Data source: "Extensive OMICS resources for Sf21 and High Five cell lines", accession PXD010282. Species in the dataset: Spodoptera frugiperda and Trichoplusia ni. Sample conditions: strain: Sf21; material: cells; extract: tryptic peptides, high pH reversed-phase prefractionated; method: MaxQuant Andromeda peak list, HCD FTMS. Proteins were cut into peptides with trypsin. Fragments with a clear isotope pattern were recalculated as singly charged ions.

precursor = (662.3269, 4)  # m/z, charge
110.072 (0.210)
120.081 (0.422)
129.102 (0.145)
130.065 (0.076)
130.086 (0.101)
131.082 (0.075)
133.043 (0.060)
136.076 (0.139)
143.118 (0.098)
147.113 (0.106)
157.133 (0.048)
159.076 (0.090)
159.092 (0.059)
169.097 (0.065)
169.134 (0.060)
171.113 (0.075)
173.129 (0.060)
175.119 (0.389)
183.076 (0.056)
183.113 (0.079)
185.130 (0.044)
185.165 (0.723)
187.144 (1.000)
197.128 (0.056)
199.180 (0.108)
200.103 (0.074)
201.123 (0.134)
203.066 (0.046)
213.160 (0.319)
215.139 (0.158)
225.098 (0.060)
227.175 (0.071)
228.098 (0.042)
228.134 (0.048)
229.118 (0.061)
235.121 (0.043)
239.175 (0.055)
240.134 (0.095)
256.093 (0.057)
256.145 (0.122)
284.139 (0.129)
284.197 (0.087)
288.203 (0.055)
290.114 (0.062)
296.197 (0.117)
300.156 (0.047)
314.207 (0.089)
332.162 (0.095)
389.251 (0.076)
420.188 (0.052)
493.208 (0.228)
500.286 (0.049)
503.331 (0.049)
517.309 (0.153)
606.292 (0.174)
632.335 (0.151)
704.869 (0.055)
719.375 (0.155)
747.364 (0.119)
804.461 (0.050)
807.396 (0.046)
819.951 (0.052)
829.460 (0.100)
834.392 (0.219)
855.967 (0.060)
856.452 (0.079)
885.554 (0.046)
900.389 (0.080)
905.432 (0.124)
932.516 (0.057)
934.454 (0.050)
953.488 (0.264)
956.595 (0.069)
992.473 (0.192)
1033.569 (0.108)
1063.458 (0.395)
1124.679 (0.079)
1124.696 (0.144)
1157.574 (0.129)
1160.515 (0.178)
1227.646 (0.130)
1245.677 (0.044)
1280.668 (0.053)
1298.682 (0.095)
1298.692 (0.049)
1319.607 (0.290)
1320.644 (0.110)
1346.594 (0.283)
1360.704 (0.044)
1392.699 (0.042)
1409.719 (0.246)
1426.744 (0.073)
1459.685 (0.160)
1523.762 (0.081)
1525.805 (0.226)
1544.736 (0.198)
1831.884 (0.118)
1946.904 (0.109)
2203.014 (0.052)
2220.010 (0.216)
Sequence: LVTIDGTDSSISHYGFPHLIGC(cam)EK, 0.99
Calculated monoisotopic mass: 2645.2796 Da | Intensity explained: 33% | Cleavages seen: 13 of 23 | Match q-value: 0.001 | Order not fixed by the main ion series: L1-V2, D5-T7, S9-I11, S12-H13, G15-F16, P17-H18, G21-E23
Fragment assignments: immonium H at 110.07, immonium F at 120.08, y1-H2O at 129.10, y1-NH3 at 130.09, immonium C(cam) at 133.04, immonium Y at 136.08, y1 at 147.11, a2 at 185.17, b2 at 213.16, internal-LIG at 284.20, b3-H2O at 296.20, b3 at 314.21, y4 at 493.21, y5 at 606.29, y6 at 719.38, y8 at 953.49, y10 at 1157.57, y11 at 1320.64, y13 at 1544.74, y16 at 1831.88, y17 at 1946.90, y20 at 2220.01